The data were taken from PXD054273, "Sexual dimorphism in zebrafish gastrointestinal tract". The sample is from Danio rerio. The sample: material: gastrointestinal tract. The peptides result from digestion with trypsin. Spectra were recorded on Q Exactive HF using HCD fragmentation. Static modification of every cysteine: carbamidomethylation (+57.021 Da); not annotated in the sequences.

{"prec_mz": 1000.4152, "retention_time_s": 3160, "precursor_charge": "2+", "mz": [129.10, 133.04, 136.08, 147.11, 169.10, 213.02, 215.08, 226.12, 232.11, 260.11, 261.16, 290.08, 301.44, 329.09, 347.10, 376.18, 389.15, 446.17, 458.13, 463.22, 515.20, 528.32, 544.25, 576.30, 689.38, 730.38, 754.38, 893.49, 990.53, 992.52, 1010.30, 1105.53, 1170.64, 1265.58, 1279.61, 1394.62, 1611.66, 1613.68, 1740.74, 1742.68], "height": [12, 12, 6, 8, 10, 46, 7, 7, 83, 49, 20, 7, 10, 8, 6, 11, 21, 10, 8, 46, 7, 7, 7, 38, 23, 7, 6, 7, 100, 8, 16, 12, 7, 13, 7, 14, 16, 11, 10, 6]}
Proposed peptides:
- CVEGCECDPGFILSDNK [99%]
Modifications: only the fixed ones | Chemical formula: C81H126N22O31S3 | Calculated monoisotopic mass: 1998.8121 Da | Precursor error: +1.8 ppm | Matched intensity: 73% | Source protein: Zonadhesin, like isoform X1 (zanl, A0AC58FX22) | Observed mass: 1998.816 Da | Order not shown by the fragments: C1-V2, C7-D8, P9-F11
Ions assigned:
147.11: y1 +K
261.16: y2 +N
376.18: y3 +D
463.22: y4 +S
576.30: y5 +L
689.38: y6 +I
990.53: y9 +PGF
1265.58: y11 +CD
1394.62: y12 +E
1740.74: y15 +EGC
260.11: b2 +CV
389.15: b3 +E
446.17: b4 +G
1010.30: b8
129.10: y1-H2O
133.04: a1
232.11: a2
290.08: internal CE
329.09: internal EGC-H2O
347.10: internal EGC
528.32: internal PGFIL